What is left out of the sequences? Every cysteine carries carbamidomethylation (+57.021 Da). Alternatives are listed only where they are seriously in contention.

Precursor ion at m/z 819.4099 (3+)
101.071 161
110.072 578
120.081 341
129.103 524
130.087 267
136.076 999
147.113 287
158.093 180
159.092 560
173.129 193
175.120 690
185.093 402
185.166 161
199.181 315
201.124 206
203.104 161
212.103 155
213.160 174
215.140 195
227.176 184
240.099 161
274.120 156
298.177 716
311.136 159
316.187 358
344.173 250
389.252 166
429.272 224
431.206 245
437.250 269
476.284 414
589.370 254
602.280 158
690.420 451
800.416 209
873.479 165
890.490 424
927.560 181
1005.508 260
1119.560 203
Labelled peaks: 136.08 is imm. Y | 298.18 is b3-H2O | 175.12 is y1 | 690.42 is y6 | 890.49 is y8 | 476.28 is y4 | 185.09 is b2-H2O | 316.19 is b3 | 199.18 is LI-CO internal | 1005.51 is y9 | 589.37 is y5 | 429.27 is b4 | 201.12 is LS internal | 1119.56 is y10 | 215.14 is TL internal | 173.13 is LS-CO internal | 227.18 is LI internal | 158.09 is y1-NH3 | 389.25 is y3 | 873.48 is y8-NH3 | 203.10 is b2
Top candidate: TTLIINCSPSSYNDAETLSTLR [high, 90%]
Modifications: only the fixed ones; Formula: C103H170N28O39S; Calculated monoisotopic mass: 2455.1901 Da; Precursor mass error: +7.2 ppm; Bonds covered: 11 of 21; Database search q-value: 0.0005; Species: Neurospora crassa; Neutral mass: 2455.208 Da; Order not fixed by the main ion series: I5-Y12, A15-E16, T20-L21

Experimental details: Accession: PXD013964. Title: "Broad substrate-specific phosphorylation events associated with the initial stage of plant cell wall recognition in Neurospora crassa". Species of origin: Neurospora crassa. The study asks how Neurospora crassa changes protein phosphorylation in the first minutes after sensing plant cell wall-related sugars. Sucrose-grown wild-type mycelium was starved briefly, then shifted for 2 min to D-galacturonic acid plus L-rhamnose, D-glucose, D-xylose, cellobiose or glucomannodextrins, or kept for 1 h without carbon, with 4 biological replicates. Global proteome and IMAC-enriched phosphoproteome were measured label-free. The sample: strain: FGSC 2489; genotype: wild type; medium: Vogel's salts, pre-grown on 2% sucrose; treatment: D-galacturonic acid + L-rhamnose; dose: 1 mM each; time: 2 minute. The proteins were cleaved with trypsin. The spectra were recorded on Q Exactive.